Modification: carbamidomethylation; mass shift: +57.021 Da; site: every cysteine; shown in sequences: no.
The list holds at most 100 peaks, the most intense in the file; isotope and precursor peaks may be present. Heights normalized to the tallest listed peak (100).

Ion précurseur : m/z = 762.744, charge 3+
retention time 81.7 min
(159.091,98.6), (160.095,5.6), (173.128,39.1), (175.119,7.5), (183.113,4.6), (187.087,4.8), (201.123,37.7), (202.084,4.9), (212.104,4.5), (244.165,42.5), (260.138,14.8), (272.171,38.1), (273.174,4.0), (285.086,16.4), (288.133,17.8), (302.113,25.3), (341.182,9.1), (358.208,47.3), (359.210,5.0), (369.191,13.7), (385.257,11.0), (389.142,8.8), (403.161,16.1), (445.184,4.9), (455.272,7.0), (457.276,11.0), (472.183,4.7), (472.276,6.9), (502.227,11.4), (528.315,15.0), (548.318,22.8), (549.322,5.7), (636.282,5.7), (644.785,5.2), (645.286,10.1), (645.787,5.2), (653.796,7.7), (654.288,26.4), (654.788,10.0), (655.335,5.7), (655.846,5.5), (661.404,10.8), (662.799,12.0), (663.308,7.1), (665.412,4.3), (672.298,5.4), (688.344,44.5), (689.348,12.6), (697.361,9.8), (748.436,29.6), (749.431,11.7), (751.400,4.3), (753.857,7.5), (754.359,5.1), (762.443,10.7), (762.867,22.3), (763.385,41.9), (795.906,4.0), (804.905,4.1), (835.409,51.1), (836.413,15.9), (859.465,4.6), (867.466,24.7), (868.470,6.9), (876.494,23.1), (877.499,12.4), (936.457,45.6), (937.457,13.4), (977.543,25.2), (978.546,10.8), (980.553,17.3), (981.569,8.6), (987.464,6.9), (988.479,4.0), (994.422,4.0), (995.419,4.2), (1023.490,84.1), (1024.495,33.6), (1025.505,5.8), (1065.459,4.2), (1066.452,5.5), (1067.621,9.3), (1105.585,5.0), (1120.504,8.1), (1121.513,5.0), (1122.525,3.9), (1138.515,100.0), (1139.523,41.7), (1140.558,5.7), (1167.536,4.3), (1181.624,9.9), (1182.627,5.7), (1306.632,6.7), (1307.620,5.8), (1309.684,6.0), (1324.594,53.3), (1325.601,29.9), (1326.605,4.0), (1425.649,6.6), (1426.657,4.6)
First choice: GIQRPLSDISNQTQSIYIPR - 99%
Calculated monoisotopic mass: 2285.2128 Da
Intensity explained: 19%
Protein match: V-type proton ATPase catalytic subunit A (Atp6v1a, G3H066)
Protein positions: 101-120
Cleavage: one end was not made by the enzyme
Ions assigned: 175.119 y_1, 272.171 y_2, 273.174 y_2 iso1, 385.257 y_3, 455.272 b_4, 548.318 y_4, 549.322 y_4 iso1, 661.404 y_5, 665.412 b_6, 697.361 b_13-NH3^2, 748.436 y_6, 804.905 b_15-NH3^2, 859.465 y_7-NH3, 867.466 b_8, 868.470 b_8 iso1, 876.494 y_7, 877.499 y_7 iso1, 977.543 y_8, 978.546 y_8 iso1, 980.553 b_9, 1181.624 b_11, 1182.627 b_11 iso1, 1309.684 b_12

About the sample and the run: The origin of the sample is Cricetulus griseus. Experimental condition: strain: CHO-K1 (monoclonal antibody producing); material: cells; medium: SFM-II; treatment: temperature shift to 31 °C. The digestion used trypsin. Mass spectrometer: Orbitrap Eclipse. Fragmentation method: HCD.